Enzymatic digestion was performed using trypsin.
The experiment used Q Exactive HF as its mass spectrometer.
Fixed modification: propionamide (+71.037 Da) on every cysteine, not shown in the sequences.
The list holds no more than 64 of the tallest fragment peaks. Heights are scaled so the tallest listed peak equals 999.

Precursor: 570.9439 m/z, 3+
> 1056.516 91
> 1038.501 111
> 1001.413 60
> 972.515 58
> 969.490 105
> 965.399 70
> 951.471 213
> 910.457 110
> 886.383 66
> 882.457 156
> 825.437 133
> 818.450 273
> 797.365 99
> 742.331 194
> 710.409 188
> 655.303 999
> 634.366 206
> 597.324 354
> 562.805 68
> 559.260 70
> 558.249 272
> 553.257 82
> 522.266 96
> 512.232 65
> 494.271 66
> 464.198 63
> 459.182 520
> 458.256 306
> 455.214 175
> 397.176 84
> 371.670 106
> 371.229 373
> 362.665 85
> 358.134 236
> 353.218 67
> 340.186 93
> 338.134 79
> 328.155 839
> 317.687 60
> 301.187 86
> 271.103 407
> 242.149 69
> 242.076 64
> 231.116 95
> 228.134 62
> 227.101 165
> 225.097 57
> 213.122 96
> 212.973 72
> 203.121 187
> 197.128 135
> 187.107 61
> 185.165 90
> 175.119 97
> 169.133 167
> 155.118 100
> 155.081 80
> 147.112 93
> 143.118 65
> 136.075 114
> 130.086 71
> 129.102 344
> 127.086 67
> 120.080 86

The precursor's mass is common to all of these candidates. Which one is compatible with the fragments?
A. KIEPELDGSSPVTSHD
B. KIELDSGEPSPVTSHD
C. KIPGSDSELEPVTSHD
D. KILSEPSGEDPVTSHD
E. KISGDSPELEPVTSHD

The answer is KIEPELDGSSPVTSHD, option A. b and y ions matched: 17 for A, 11 for B, 8 for C, 7 for D and 7 for E.

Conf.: secure
What each peak is: y6 655.303, y6^2 328.155, y4 459.182, y2 271.103, b3 371.229, b5 597.324, y5 558.249, y3 358.134, b9-H2O 951.471, y7 742.331, b6 710.409, int(PELD) 455.214, int(PV-CO) 169.133, int(EP) 227.101, b8 882.457, int(PV) 197.128, b7 825.437, b10-H2O 1038.501, y7^2 371.670, b9 969.490, int(PVTSH) 522.266, int(IEP) 340.186, b10 1056.516, y7-H2O^2 362.665, b3-H2O 353.218, y9 886.383, int(PELDG) 512.232, y10 1001.413, int(SH) 225.097